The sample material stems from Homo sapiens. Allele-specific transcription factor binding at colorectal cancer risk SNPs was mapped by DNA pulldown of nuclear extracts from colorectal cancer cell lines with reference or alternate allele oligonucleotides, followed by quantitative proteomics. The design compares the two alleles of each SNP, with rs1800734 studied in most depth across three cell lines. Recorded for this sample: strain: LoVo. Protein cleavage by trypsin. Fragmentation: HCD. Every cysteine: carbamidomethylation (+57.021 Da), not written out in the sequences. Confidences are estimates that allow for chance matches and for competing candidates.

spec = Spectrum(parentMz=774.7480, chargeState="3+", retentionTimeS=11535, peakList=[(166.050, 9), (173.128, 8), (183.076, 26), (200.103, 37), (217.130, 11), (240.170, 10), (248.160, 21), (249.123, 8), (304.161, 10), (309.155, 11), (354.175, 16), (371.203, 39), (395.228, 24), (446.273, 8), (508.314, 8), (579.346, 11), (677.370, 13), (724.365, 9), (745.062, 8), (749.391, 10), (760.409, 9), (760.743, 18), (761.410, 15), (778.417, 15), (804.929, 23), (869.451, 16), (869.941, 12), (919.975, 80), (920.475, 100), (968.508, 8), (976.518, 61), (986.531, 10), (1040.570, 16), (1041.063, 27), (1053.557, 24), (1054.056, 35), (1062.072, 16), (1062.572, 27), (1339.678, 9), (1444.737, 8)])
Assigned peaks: {"248.16": "y2 +TK", "395.23": "y3 +F", "508.31": "y4 +L", "579.35": "y5 +A", "1339.68": "y11", "804.93": "y13++ +LR", "869.45": "y14++ +E", "919.98": "y15++ +T", "976.52": "y16++ +I", "1040.57": "y17++ +K", "371.20": "b3 +(carb)-AQK", "354.18": "b3-NH3", "920.48": "y15++ isotope", "1041.06": "y17++ isotope"}
Suggested sequence: (carb)-AQKITELRPFNSWEALFTK (tentative); alternatively AQK(carb)ITELRPFNSWEALFTK (tentative)
Same sequence; the site is what is uncertain.
Species: Homo sapiens; Measured neutral mass: 2321.222 Da